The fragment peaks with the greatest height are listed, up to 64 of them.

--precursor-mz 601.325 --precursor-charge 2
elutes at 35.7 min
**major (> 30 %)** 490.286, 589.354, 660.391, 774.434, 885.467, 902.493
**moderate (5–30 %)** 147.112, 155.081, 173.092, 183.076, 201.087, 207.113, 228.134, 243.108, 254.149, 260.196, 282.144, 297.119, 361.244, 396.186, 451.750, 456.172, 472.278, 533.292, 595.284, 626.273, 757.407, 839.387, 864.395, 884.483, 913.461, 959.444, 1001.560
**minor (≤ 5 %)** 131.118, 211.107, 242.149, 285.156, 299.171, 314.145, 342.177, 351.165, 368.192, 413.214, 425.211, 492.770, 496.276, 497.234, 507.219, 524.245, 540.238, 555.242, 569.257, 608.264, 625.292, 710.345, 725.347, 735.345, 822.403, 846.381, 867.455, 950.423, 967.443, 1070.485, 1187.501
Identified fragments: 147.112: y1, 260.196: y2, 361.244: y3, 490.286: y4, 589.354: y5, 660.391: y6, 774.434: y7, 902.493: y8, 451.750: y8^2+, 1001.560: y9, 201.087: b2, 472.278: y4-H2O, 757.407: y7-NH3, 884.483: y8-H2O, 885.467: y8-NH3, 492.770: y9-NH3^2+, 183.076: b2-H2O, 282.144: b3-H2O, 524.245: b5-H2O, 595.284: b6-H2O, 173.092: a2, 228.134: internal VQ, 243.108: internal QN, 285.156: internal NAV, 299.171: internal AVQ, 314.145: internal QNA, 342.177: internal VQN, 413.214: internal AVQN
Peptide: EAVQNAVETLK
Assignment confidence: 99%
Mods: none
Molecular formula: C51H88N14O19
Cleavages seen: 9 of 10
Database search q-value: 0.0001
Taxon: Staphylococcus aureus
Observed mass: 1200.635 Da
Likely co-fragmented peptide: SFQEAVDSYR, 2+, precursor 601.28. Ions: 425.211: y3, 540.238: y4, 710.345: y6, 839.387: y7, 967.443: y8

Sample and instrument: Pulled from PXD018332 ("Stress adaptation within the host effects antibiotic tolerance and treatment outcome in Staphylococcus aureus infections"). organism=Staphylococcus aureus. The protein sample was treated with trypsin for digestion. Acquired on Q Exactive.